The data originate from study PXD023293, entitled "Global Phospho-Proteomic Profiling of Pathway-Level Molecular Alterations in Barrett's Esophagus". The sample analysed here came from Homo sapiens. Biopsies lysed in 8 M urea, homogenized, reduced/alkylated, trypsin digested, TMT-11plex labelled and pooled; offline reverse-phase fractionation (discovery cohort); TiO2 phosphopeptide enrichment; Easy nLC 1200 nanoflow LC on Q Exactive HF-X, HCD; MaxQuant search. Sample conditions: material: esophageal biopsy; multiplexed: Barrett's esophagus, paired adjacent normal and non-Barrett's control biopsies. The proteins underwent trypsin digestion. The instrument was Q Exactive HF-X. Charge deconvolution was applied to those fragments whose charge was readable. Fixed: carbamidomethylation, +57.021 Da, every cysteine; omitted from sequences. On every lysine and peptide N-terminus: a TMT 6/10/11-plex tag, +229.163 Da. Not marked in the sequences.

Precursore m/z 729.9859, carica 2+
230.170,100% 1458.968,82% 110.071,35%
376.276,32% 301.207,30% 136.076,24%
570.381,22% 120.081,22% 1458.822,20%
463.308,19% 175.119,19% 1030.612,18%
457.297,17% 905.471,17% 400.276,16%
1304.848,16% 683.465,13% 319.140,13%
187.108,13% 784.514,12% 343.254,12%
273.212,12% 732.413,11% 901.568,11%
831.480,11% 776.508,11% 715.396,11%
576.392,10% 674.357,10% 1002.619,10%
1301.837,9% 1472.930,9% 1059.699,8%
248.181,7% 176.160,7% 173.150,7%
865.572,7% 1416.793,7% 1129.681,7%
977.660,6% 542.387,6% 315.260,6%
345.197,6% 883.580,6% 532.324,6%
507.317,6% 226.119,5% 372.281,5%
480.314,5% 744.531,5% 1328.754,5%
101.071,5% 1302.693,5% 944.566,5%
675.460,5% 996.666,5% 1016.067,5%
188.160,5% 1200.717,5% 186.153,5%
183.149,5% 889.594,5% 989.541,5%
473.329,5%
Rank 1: AVGLLTVISK
Chance of being right: 0.99
Molecular formula: C62[13C]8H125N13[15N]2O17
Calculated monoisotopic mass: 1457.9587 Da
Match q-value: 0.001
Source protein: Prostate stem cell antigen (PSCA, O43653)
Location: 46-55
Species: Homo sapiens
Precursor neutral mass: 1457.957 Da
Assignments: 376.276 is y_1, 463.308 is y_2, 576.392 is y_3, 675.460 is y_4, 776.508 is y_5, 889.594 is y_6, 1059.699 is y_8, 301.207 is b_1, 400.276 is b_2, 457.297 is b_3, 570.381 is b_4, 683.465 is b_5, 784.514 is b_6, 883.580 is b_7, 996.666 is b_8, 865.572 is b_7-H2O, 273.212 is a_1, 372.281 is a_2, 542.387 is a_4, 1458.968 is parent, 230.170 is cleaved tag